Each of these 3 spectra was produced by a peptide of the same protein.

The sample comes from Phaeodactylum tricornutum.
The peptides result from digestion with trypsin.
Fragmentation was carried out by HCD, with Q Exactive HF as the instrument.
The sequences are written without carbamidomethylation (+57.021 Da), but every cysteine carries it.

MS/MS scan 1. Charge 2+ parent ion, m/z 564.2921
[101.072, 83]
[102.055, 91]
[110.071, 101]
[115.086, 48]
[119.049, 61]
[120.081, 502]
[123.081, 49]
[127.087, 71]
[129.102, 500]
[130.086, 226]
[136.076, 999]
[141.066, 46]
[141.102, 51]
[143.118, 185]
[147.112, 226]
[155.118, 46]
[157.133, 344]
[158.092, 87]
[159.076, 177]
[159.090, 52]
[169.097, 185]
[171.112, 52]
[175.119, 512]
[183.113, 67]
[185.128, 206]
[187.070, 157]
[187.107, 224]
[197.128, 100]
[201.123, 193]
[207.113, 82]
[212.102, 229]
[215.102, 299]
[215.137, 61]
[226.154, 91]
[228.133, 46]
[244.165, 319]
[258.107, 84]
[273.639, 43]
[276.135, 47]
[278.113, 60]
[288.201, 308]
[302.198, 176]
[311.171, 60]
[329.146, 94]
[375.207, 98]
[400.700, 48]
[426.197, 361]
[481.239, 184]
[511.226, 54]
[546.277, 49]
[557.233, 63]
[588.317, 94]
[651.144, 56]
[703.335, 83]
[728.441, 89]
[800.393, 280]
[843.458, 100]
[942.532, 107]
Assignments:
- 129.102: y1-H2O+
- 130.086: y1-NH3+
- 147.112: y1+
- 187.107: a2+
- 215.102: b2+
- 226.154: y2-H2O+
- 244.165: y2+
- 375.207: y3+
- 400.700: y7++
- 703.335: y6+
- 800.393: y7+
Proposed peptide: VDIPNVDMPK [99%]

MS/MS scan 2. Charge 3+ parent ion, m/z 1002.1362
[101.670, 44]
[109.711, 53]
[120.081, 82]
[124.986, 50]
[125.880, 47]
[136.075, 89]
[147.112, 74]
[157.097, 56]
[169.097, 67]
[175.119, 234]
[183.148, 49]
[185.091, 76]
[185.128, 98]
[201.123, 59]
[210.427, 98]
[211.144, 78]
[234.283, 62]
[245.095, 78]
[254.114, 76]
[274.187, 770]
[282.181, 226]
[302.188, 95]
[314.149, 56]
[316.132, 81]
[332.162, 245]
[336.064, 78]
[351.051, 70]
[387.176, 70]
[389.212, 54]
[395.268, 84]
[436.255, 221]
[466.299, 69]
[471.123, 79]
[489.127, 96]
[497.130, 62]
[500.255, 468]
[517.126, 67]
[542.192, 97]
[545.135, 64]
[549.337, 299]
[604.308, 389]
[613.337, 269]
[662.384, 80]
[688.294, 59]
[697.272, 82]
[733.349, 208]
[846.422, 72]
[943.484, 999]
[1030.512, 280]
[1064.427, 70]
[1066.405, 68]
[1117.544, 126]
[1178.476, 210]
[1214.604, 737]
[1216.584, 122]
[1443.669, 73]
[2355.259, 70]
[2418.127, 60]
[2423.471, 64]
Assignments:
- 120.081: immonium F
- 157.097: int(PS-CO)
- 169.097: int(PA)
- 175.119: y1+
- 183.148: int(LP-CO)
- 185.091: int(PS)
- 185.128: b2+
- 211.144: int(LP)
- 245.095: int(M[Oxidation]P)
- 274.187: y2+
- 282.181: int(PAL)
- 314.149: b3-H2O+
- 316.132: int(AM[Oxidation]P)
- 332.162: b3+
- 389.212: y3+
- 436.255: b5-CH4SO+
- 500.255: b5+
- 549.337: b6-CH4SO+
- 604.308: y5+
- 613.337: b6+
- 733.349: y6+
- 846.422: y7+
- 943.484: y8+
- 1030.512: y9+
- 1117.544: y10+
- 1214.604: y11+
- 1443.669: y13+
Proposed peptide: IAM[Oxidation]PALPSFGGGGGASSSDNPSSPLESQDVR [99%]

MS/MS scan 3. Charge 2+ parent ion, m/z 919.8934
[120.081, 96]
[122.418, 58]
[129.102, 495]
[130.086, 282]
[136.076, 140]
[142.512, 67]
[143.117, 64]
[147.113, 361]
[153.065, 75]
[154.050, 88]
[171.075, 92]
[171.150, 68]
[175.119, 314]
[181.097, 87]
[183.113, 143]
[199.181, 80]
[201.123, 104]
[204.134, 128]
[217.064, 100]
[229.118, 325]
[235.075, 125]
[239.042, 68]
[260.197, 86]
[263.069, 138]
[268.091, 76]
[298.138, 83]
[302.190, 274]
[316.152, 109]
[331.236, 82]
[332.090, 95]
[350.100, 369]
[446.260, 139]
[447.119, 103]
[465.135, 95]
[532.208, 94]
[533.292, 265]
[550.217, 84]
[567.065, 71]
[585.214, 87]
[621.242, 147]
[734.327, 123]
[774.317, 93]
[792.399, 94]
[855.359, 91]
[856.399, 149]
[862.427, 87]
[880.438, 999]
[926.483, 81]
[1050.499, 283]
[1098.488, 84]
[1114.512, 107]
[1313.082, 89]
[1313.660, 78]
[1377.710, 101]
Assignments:
- 120.081: immonium F
- 129.102: y1-H2O+
- 130.086: y1-NH3+
- 136.076: immonium Y
- 147.113: y1+
- 201.123: a2+
- 229.118: b2+
- 260.197: y2+
- 298.138: b3-H2O+
- 316.152: b3+
- 331.236: y3+
- 332.090: int(DSM[Oxidation]-H2O)
- 350.100: int(DSM[Oxidation])
- 446.260: y4+
- 533.292: y5+
- 550.217: int(PSYSD)
- 862.427: y8-H2O+
- 880.438: y8+
- 1114.512: y10+
Proposed peptide: IDSM[Oxidation]DFSM[Oxidation]PSYSDAIK [99%]

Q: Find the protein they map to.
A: Uncharacterized protein (PHATRDRAFT_49964, B7GCG4).

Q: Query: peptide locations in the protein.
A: IDSMDFSMPSYSDAIK (104-119), VDIPNVDMPK (281-290), IAMPALPSFGGGGGASSSDNPSSPLESQDVR (291-321).

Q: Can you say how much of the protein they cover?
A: They cover 15% of the protein, 57 of its 387 residues.